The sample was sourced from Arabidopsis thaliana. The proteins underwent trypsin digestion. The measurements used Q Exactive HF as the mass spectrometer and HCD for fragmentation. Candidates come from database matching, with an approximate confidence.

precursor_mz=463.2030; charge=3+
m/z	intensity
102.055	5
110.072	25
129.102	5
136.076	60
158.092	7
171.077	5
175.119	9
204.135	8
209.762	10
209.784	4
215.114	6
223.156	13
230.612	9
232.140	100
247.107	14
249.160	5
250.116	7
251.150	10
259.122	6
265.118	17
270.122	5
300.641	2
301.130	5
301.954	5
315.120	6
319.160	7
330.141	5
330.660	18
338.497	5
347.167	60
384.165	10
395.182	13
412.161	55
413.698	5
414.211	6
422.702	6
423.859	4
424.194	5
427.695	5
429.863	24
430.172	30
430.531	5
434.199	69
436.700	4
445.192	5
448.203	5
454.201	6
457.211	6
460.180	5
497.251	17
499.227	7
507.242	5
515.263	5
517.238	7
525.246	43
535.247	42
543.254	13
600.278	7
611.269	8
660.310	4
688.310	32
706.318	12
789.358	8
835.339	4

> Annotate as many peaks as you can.
175.119 y(1); 232.140 y(2); 347.167 y(3); 434.199 y(4); 535.247 y(5); 430.172 b(3); 543.254 b(4); 706.318 b(5); 158.092 y(1)-NH3; 215.114 y(2)-NH3; 330.141 y(3)-NH3; 517.238 y(5)-H2O; 259.122 y(5)-H2O^2+; 412.161 b(3)-H2O; 525.246 b(4)-H2O; 688.310 b(5)-H2O; 789.358 b(6)-CH4SO; 835.339 b(6)-H2O; 102.055 a(1); 265.118 a(2); 515.263 a(4); 223.156 internal HI-CO; 251.150 internal HI; 301.130 internal YH; 414.211 internal YHI; 110.072 imm H; 136.076 imm Y

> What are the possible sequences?
EYHIYM[Oxidation]TSDGR, 99%